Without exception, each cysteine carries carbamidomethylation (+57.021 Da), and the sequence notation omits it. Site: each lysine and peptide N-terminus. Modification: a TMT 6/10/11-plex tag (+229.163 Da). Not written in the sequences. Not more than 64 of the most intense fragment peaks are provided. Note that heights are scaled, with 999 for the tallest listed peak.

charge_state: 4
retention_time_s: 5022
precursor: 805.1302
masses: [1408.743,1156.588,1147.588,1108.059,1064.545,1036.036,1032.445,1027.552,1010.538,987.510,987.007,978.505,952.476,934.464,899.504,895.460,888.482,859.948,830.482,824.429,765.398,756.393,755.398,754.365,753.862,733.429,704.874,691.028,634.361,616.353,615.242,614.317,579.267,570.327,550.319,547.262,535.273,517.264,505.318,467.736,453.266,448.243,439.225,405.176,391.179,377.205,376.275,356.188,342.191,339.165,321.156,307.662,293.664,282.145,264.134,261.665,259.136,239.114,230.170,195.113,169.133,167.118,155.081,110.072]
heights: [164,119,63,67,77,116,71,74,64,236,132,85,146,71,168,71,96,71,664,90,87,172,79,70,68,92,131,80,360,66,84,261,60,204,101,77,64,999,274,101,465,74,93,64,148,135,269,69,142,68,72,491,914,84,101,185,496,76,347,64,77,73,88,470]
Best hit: M[Oxidation]AS[Phospho]PPPSGPPSAAHTPFHQS[Phospho]PVEEK (confidence 0.99)
Calculated monoisotopic mass: 3216.4758 Da | Precursor error: +4.9 ppm | Cleavages seen: 9 of 24 | Organism: Mus musculus | Observed mass: 3216.492 Da | Residues whose order the peaks leave open: P4-T15, P16-S20
Assignments: 376.275 = y1; 505.318 = y2; 634.361 = y3; 733.429 = y4; 830.482 = y5; 753.862 = y10²⁺; 377.205 = b1; 448.243 = b2; 615.242 = b3; 616.353 = y3-H2O; 899.504 = y6-H3PO4; 1027.552 = y7-H3PO4; 1408.743 = y10-H3PO4; 704.874 = y10-H3PO4²⁺; 755.398 = y11-H3PO4²⁺; 987.007 = y16-H3PO4²⁺; 517.264 = b3-H3PO4; 614.317 = b4-H3PO4; 895.460 = b7-H3PO4; 952.476 = b8-H3PO4; 1032.445 = b8-H2O; 155.081 = int GP; 167.118 = int PP-CO; 195.113 = int PP; 239.114 = int HT; 264.134 = int PPS-H2O; 282.145 = int PPS; 339.165 = int PPSG; 110.072 = immonium H; 230.170 = tag ion; 754.365 = y10²⁺ isotope; 987.510 = y16-H3PO4²⁺ isotope

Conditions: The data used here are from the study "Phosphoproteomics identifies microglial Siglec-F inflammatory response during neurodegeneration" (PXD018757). Organism of origin: Mus musculus. Conditions of this sample: method: TMT labelled, phosphopeptide enrichment, LC-MS/MS. Digestion of the proteins employed trypsin. Tandem mass spectra were obtained by HCD.